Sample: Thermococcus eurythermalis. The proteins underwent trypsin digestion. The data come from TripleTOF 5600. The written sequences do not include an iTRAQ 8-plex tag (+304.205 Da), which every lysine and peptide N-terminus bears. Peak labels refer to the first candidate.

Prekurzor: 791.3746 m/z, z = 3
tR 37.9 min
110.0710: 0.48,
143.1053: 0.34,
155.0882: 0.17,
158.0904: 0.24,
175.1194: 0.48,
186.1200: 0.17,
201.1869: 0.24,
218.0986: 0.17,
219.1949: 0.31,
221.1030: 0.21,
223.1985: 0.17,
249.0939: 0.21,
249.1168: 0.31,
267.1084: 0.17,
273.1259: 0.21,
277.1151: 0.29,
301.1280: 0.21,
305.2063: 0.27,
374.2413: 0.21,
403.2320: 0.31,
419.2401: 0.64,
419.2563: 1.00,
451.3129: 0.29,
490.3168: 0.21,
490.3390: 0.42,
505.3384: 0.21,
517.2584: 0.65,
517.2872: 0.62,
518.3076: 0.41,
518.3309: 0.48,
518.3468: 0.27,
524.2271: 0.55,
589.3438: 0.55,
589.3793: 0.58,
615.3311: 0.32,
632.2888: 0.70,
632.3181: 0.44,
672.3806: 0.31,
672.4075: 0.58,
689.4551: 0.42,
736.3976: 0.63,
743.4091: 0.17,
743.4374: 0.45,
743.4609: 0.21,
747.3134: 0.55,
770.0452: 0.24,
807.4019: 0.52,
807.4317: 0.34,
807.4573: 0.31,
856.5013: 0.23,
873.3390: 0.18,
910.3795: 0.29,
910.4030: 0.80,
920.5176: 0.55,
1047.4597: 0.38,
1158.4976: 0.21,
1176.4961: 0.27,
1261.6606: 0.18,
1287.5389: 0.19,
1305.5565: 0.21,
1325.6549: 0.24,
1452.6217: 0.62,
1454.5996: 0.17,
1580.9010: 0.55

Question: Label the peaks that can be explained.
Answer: 175.12 y1, 403.23 y3, 517.29 y4, 632.29 y5, 747.31 y6, 910.38 y7, 1047.46 y8, 524.23 y8 2+, 1176.50 y9, 1305.56 y10, 1452.62 y11, 419.26 b1, 518.33 b2, 589.34 b3, 736.40 b4, 807.43 b5, 920.52 b6, 1325.65 b9, 158.09 y1-NH3, 273.13 y2-NH3, 1158.50 y9-H2O, 1287.54 y10-H2O, 672.41 b4-CH4SO, 743.44 b5-CH4SO, 1261.66 b9-CH4SO, 490.34 a2, 770.05 precursor-CH4SO 3+, 249.09 int(EH-H2O), 267.11 int(EH), 277.12 int(FE), 301.13 int(HY), 110.07 Imm-H

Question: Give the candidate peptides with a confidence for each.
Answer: NVAM[Oxidation]AIFEEHYDDNLDR
P(correct): 0.99

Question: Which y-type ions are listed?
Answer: y1, y3, y4, y5, y6, y7, y8, y9, y10 and y11.